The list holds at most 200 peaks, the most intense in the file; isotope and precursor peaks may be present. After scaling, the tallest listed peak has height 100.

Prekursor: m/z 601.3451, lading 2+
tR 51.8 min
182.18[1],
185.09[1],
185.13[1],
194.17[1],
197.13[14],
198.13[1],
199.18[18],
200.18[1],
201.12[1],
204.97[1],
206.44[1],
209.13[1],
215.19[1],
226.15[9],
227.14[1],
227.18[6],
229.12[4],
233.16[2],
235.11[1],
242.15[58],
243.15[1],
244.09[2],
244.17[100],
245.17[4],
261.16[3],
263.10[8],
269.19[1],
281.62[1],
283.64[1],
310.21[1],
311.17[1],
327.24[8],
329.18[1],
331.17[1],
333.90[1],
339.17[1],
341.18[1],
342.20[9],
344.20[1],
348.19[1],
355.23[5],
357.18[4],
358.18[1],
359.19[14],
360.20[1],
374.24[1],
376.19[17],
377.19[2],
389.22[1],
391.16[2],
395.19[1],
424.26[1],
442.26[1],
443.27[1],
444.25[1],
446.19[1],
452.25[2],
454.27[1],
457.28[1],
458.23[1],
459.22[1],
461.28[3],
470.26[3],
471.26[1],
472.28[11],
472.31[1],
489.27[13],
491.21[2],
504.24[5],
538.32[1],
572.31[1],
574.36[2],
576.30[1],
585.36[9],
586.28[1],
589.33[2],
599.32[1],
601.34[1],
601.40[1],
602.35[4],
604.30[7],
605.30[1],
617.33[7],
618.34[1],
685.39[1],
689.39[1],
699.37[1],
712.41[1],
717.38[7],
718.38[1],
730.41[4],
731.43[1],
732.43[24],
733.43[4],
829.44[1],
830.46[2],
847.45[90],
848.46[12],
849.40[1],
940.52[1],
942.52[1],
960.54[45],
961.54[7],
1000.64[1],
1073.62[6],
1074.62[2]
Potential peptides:
* GALIDFILDPK (0.99)
Modified residues: none
Formula: C57H92N12O16
Bond coverage: 8 of 10
Protein: Putative complex I protein (CTHT_0052220, G0SDL6)
Location: 549-559
Precursor neutral mass: 1200.676 Da
Order not shown by the fragments: G1-A2, P10-K11
Ion assignments:
244.17 → y2
359.19 → y3
472.28 → y4
585.36 → y5
732.43 → y6
847.45 → y7
960.54 → y8
1073.62 → y9
242.15 → b3
355.23 → b4
470.26 → b5
617.33 → b6
730.41 → b7
226.15 → y2-H2O
227.14 → y2-NH3
341.18 → y3-H2O
454.27 → y4-H2O
829.44 → y7-H2O
942.52 → y8-H2O
452.25 → b5-H2O
599.32 → b6-H2O
712.41 → b7-H2O
940.52 → b9-H2O
327.24 → a4
442.26 → a5
589.33 → a6
601.34 → precursor(2+)
185.13 → internal AL
199.18 → internal LI-CO
201.12 → internal ID-CO
227.18 → internal LI
229.12 → internal ID
233.16 → internal FI-CO
235.11 → internal DF-CO
261.16 → internal FI
263.10 → internal DF
342.20 → internal LID
374.24 → internal FIL
376.19 → internal IDF
489.27 → internal LIDF
200.18 → internal LI-CO M+1
243.15 → b3 M+1
245.17 → y2 M+1
360.20 → y3 M+1
377.19 → internal IDF M+1
471.26 → b5 M+1
618.34 → b6 M+1
733.43 → y6 M+1
848.46 → y7 M+1
961.54 → y8 M+1
1074.62 → y9 M+1

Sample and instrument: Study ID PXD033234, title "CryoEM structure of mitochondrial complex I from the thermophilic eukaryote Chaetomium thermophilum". Derived from Thermochaetoides thermophila. Sample conditions: material: purified mitochondrial complex I. The digesting enzyme was trypsin. Instrument: Orbitrap Fusion Lumos, HCD.